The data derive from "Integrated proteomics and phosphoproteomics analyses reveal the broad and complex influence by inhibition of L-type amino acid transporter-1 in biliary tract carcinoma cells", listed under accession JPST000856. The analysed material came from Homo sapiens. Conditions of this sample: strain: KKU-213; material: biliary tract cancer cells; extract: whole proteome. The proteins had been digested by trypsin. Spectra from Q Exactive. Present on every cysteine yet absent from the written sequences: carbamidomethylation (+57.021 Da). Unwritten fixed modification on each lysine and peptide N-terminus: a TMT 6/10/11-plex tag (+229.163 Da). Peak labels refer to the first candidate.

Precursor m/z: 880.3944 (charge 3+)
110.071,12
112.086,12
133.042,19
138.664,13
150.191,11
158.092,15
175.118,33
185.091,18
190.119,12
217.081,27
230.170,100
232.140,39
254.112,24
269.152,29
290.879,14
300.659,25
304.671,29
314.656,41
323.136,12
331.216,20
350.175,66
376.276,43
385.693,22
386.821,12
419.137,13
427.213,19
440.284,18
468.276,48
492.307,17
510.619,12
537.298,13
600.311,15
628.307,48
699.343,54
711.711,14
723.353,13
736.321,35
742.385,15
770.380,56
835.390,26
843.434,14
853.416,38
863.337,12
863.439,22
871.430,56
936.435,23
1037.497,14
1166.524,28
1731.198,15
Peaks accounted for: 175.118: y1 +R; 232.140: y2 +G; 736.321: y7; 835.390: y8 +V; 936.435: y9 +T; 1166.524: y11 +TE; 331.216: b1 +T; 468.276: b2 +H; 628.307: b3 +C; 314.656: b3++; 699.343: b4 +A; 350.175: b4++; 770.380: b5 +A; 385.693: b5++; 871.430: b6 +T; 158.092: y1-NH3; 853.416: b6-H2O; 427.213: b6-H2O++; 1037.497: b8-H2O; 440.284: a2; 600.311: a3; 742.385: a5; 843.434: a6; 185.091: int PS; 217.081: int SE; 419.137: int SSED; 110.071: Imm-H; 112.086: Imm-R-NH3; 133.042: Imm-C(cam); 230.170: intact tag
Sequence: THCAATPSSSEDTETVSNSSEGR
Chance of being right: 99%
Elemental formula: C100[13C]4H168N31[15N]O46S
Theoretical neutral mass: 2638.1616 Da
Mass error: -0.1 ppm
Share of listed intensity explained: 74%
Backbone bonds with an ion: 12 of 22
Measured neutral mass: 2638.161 Da
Order taken from the database: P7-D12, T13-E14, S17-E21